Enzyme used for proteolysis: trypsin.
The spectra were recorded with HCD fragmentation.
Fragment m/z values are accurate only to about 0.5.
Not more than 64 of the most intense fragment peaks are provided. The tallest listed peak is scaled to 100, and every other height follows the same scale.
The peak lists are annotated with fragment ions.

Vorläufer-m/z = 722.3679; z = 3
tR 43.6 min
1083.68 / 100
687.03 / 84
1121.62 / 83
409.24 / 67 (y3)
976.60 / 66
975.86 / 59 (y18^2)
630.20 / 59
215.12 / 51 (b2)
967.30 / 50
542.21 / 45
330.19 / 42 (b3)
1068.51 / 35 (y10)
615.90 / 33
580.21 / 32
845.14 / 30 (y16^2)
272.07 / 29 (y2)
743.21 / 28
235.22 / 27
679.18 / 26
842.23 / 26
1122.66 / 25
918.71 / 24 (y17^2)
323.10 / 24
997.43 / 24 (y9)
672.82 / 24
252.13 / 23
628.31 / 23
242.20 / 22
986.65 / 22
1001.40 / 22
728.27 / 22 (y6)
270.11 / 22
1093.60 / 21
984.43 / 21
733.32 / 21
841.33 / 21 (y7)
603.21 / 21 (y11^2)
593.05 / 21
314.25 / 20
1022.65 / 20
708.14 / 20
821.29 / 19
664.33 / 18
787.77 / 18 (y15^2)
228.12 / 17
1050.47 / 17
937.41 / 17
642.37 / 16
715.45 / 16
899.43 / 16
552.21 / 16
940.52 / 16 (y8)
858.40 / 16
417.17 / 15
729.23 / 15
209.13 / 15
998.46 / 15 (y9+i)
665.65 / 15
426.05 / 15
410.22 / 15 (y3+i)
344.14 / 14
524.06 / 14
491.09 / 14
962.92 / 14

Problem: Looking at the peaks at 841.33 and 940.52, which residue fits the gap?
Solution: Peak-to-peak difference 99.19; matches valine (V), residue mass 99.07.

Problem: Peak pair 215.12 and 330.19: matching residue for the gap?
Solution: The spacing of 115.07 matches aspartate (D), whose residue mass is 115.03.

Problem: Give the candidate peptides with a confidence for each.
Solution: TIDFNGQALHAGVLGFDHPR (confidence 99%)

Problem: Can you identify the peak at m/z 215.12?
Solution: The ion b2 accounts for m/z 215.12: the first 2 residues (TI), charge 1+.